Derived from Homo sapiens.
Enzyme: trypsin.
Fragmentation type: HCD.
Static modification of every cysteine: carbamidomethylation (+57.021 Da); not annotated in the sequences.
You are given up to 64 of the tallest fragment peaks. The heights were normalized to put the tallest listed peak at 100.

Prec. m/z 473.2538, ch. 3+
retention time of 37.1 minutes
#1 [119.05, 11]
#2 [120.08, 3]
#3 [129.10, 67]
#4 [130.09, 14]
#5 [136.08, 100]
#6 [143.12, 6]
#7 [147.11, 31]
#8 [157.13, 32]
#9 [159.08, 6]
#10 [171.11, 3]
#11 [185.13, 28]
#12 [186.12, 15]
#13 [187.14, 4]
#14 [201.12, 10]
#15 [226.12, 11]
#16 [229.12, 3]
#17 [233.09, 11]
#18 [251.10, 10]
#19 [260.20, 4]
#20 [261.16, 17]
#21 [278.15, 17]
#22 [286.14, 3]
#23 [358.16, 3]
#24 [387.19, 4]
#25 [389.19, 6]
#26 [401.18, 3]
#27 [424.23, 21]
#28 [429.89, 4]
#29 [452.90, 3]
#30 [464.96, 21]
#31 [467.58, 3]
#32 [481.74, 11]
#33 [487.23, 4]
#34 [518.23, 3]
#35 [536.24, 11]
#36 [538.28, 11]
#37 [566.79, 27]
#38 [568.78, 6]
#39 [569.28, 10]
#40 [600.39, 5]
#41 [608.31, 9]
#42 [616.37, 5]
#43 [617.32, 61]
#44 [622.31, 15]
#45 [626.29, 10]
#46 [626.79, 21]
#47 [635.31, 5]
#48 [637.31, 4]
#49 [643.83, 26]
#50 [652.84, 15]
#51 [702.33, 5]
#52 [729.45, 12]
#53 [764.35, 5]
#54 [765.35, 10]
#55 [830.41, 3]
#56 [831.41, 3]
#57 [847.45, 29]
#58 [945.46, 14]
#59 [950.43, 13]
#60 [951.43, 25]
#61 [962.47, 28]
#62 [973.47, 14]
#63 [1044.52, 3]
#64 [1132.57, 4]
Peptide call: LATGLDGMRIENK (confident)
Elemental formula: C59H104N18O20S
Theoretical neutral mass: 1416.7395 Da
Matched intensity: 53%
Protein: Opioid-binding protein/cell adhesion molecule (OPCML, Q14982)
Protein positions: 263-275
Organism: Homo sapiens
Observed mass: 1416.740 Da
Residues the ladder does not order: G7-E11
Peak annotations: 129.10 y1-H2O, 130.09 y1-NH3, 143.12 int GL-CO, 147.11 y1, 157.13 a2, 159.08 int TG, 171.11 int GL, 185.13 b2, 201.12 int LD-CO, 229.12 int LD, 261.16 y2, 286.14 int GLD, 387.19 int TGLD, 424.23 y7^2, 467.58 precursor-NH3^3, 481.74 y8^2, 538.28 y9^2, 566.79 y10^2, 608.31 y11-H2O^2, 617.32 y11^2, 643.83 y12-H2O^2, 652.84 y12^2, 830.41 y7-NH3, 831.41 y7-NH3 M+1, 847.45 y7, 962.47 y8, 1132.57 y10